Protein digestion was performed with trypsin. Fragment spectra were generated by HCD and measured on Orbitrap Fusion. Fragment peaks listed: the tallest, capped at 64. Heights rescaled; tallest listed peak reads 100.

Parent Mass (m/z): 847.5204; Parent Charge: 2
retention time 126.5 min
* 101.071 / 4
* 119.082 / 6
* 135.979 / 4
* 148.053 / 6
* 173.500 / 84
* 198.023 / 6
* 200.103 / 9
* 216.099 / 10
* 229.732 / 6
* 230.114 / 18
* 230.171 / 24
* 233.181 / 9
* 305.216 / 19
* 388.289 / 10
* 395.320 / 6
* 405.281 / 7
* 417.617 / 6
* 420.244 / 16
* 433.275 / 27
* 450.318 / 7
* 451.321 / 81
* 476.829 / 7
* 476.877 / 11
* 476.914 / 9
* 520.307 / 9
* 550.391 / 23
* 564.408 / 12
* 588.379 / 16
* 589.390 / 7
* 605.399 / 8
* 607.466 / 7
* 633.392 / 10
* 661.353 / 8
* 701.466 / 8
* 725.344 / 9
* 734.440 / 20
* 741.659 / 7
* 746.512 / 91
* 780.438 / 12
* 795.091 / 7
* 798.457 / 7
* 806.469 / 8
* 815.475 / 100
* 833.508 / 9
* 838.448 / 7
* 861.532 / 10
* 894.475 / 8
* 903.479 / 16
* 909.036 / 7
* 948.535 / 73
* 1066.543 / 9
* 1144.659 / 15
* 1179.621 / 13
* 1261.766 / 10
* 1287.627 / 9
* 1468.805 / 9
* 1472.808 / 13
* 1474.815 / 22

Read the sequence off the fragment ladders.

The neutral mass calculated from the precursor m/z 847.5204 and charge 2+ is 1693.026 Da.

The y ladder begins at 19.018 (water plus a proton) and is read from the C-terminus:
y1 451.321: +432.303 = K(+304.21)
y2 550.391: +99.070 = V
y4 746.512: +196.121 = possibly P + V (order not shown)
y5 861.532: +115.020 = D
y ion 1261.766: +400.234 = a gap that this step does not resolve
Delta (MH+ - last y): 432.27 = Q with the terminal +304.21

b ladder, read from the N-terminal end, beginning with a proton (1.007):
b1 433.275: +432.268 = Q with the terminal +304.21
b2 520.307: +87.032 = S
b3 633.392: +113.085 = L/I
b4 734.440: +101.048 = T
b5 833.508: +99.068 = V
b6 948.535: +115.027 = D
b8 1144.659: +196.124 = possibly P + V (order not shown)
Last b -> MH+ - H2O (whole peptide): 531.36 = possibly K(+304.21) + V (order not shown)

The steps fix [+304.2071]-QSLTVD(196.124 Da)VK[+304.2071], where a mass stands for residues that they leave open. Any L could be I.

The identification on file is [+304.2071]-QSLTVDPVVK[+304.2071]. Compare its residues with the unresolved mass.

196.124: PV, 196.121 by calculation
Whole peptide: calculated 1693.027 Da, measured 1693.026.

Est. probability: 99%
Peak identities:
101.07 Q immonium
305.22 tag ion
405.28 a1
433.28 b1
451.32 y1
520.31 b2
550.39 y2
605.40 a3
633.39 b3
734.44 b4
746.51 y4
833.51 b5
861.53 y5
948.54 b6
1144.66 b8
1261.77 y9